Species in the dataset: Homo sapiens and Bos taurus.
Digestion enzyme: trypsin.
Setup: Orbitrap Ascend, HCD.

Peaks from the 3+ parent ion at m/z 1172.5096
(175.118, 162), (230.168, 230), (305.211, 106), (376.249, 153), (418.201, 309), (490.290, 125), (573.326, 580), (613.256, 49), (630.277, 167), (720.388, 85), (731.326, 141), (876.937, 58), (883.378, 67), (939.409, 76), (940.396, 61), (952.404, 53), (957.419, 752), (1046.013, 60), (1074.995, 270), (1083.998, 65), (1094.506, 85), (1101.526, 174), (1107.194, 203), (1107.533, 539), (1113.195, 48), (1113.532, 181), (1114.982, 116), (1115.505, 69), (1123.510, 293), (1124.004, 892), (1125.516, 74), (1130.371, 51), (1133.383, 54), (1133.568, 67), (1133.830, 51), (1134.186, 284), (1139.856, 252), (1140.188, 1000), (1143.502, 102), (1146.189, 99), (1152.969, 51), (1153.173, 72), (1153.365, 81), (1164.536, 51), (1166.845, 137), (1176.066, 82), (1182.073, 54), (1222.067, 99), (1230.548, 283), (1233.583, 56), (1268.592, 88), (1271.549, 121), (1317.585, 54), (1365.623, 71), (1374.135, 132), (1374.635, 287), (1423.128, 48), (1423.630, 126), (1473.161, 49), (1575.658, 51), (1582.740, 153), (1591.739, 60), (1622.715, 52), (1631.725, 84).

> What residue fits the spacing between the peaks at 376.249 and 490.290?
The step is 114.041; asparagine (N) has residue mass 114.043 and matches it.

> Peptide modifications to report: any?
Yep: a TMTpro tag on the N-terminus, phosphorylation on T3, phosphorylation on S6 and a TMTpro tag on K11.

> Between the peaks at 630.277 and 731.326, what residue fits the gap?
It works out to 101.049, which fits threonine (T) (residue mass 101.048).

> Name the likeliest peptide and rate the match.
1. [TMTpro]-ANT[Phospho]PDS[Phospho]DITEK[TMTpro]TEDSSVPETPDNER, probability 98%

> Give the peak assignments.
175.118: y1
418.201: y3
630.277: y5
731.326: y6
957.419: y8
1230.548: y11
1575.658: y14
1176.066: y18^2
1233.583: y19^2
1423.128: y22^2
376.249: b1
490.290: b2
883.378: b5
1143.502: b14^2
613.256: y5-17
939.409: y8-18
940.396: y8-17
1125.516: y10-18
1374.135: y22-98^2
573.326: b3-98
952.404: b6-98
1094.506: b14-98^2
1271.549: b17-17^2
1139.856: precursor-98^3
1166.845: precursor-17^3
305.211: whole tag
1374.635: y22-98^2+i
1423.630: y22^2+i

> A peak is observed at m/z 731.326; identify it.
m/z 731.326: y6, the last 6 residues (TPDNER), charge 1+.